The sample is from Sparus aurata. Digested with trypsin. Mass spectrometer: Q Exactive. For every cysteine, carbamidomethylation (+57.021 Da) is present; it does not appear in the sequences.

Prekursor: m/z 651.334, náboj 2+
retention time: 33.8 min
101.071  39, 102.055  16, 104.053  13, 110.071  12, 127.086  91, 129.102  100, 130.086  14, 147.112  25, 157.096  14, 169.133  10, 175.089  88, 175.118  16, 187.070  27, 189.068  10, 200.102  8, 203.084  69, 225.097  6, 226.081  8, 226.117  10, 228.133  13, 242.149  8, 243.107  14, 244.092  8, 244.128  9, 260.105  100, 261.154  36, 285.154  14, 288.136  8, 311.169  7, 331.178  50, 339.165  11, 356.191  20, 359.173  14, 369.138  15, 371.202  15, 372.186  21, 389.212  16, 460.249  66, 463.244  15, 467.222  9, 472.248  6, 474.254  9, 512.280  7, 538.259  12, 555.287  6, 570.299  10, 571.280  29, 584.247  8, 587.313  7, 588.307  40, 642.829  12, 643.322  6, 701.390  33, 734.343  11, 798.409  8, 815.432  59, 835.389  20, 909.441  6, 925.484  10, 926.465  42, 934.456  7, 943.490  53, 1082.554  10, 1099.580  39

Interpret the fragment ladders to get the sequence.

The precursor, m/z 651.334 with charge state 2+, has neutral mass 1300.653 Da.

y fragments, read from the C-terminus, starting with one water and one proton (19.018):
y1 147.112: +128.094 = K
y2 261.154: +114.042 = N
y3 389.212: +128.058 = Q
y4 460.249: +71.037 = A
y5 588.307: +128.058 = Q
y6 701.390: +113.083 = L/I
y7 815.432: +114.042 = N
y8 943.490: +128.058 = Q
y ion 1099.580: +156.090 = a gap that fits R, or G + V (order open)
Step from the final y ion to the whole peptide (MH+): 202.08 = a gap that fits A + M, or T + T (order open)

For the b series, read from the N-terminus and start from a proton (1.007):
b2 203.084: +202.077 = a gap that fits A + M, or D + S, or T + T (order open)
b3 260.105: +57.021 = G
b4 359.173: +99.068 = V

From these steps alone: <202.077>GVQNLQAQNK. Any L could be I.

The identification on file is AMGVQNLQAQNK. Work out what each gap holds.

The gap of 202.077 is AM, calculated 202.078.
Its calculated mass is 1300.656 Da, and the precursor gives 1300.653.

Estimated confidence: confident
What each peak is: 147.112 y1 +K; 261.154 y2 +N; 389.212 y3 +Q; 460.249 y4 +A; 588.307 y5 +Q; 701.390 y6 +L; 815.432 y7 +N; 943.490 y8 +Q; 472.248 y8 2+; 1099.580 y10 +GV; 203.084 b2 +AM; 260.105 b3 +G; 359.173 b4 +V; 129.102 y1-H2O; 130.086 y1-NH3; 244.128 y2-NH3; 371.202 y3-H2O; 372.186 y3-NH3; 571.280 y5-NH3; 798.409 y7-NH3; 926.465 y8-NH3; 1082.554 y10-NH3; 584.247 b6-NH3; 175.089 a2; 331.178 a4; 157.096 GV internal; 189.068 MG internal; 200.102 QA internal; 228.133 VQ internal; 242.149 LQ internal; 243.107 QN internal; 285.154 GVQ internal; 288.136 MGV internal; 356.191 QNL internal; 101.071 immonium Q; 104.053 immonium M